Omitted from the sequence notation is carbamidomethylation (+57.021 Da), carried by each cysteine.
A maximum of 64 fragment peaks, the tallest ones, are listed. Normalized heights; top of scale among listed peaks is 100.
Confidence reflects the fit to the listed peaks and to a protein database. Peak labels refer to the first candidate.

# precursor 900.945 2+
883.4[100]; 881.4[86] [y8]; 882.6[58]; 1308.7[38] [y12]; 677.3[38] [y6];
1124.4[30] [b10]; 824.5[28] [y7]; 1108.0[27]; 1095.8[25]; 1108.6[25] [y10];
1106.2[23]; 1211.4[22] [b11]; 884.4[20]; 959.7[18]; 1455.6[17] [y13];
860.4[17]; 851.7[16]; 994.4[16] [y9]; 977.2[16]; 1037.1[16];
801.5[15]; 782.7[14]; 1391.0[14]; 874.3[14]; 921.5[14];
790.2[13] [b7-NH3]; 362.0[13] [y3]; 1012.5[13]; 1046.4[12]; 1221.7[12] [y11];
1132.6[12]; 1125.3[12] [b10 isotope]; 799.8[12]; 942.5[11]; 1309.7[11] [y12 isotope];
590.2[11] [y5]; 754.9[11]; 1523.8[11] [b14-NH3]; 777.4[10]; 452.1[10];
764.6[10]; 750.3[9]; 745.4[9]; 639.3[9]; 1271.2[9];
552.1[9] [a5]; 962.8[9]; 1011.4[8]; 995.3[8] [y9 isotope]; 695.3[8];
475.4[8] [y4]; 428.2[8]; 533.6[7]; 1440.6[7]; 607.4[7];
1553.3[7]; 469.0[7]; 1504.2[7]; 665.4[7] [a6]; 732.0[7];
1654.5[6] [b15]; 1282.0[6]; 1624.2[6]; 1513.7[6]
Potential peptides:
1. (ac)-GM(ox)VFSINLGFSDLTNK [0.80]

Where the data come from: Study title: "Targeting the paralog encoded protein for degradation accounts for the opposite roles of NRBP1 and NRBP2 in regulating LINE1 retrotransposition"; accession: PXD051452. Organism: Homo sapiens. Conditions of this sample: strain: MCF-7; material: cells; extract: immunoprecipitate, in-gel trypsin digest. Cleaved with trypsin. MS2 resolution: low (0.5 m/z tolerance).